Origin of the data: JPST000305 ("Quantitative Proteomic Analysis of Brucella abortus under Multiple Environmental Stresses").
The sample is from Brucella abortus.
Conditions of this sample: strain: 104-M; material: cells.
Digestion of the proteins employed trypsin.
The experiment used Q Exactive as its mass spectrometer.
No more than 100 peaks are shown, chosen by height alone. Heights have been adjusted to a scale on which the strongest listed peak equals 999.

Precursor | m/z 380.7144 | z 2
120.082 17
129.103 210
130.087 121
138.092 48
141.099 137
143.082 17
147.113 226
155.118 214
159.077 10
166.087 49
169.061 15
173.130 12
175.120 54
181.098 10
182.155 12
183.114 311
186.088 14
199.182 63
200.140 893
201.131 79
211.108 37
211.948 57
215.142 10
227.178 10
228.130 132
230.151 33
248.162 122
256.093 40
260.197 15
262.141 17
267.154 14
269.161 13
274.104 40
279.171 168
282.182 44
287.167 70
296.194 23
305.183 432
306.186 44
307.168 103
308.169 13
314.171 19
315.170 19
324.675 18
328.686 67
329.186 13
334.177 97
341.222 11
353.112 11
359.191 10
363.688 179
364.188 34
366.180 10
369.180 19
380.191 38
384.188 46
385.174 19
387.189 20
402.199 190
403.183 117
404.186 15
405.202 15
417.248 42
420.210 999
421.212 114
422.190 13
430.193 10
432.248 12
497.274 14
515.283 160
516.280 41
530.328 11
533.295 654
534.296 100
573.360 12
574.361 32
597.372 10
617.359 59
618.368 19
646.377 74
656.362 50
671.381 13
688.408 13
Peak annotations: 147.113 y1, 248.162 y2, 305.183 y3, 420.210 y4, 533.295 y5, 267.154 y5++, 646.377 y6, 341.222 b3, 129.103 y1-H2O, 130.087 y1-NH3, 230.151 y2-H2O, 402.199 y4-H2O, 403.183 y4-NH3, 515.283 y5-H2O, 211.108 b2-NH3, 200.140 a2, 159.077 internal-GT, 199.182 internal-LI-CO, 227.178 internal-LI, 256.093 internal-N[Deamidated]GT-H2O, 274.104 internal-N[Deamidated]GT, 387.189 internal-IN[Deamidated]GT, 306.186 y3 iso1, 404.186 y4-NH3 iso1, 421.212 y4 iso1, 534.296 y5 iso1
Shortlist:
1. NLIN[Deamidated]GTK (confidence 0.99)
Calculated monoisotopic mass: 759.4127 Da
Error: +2.1 ppm
Matched intensity: 64%
Protein's organism: Brucella abortus
Stretches of unproven order: none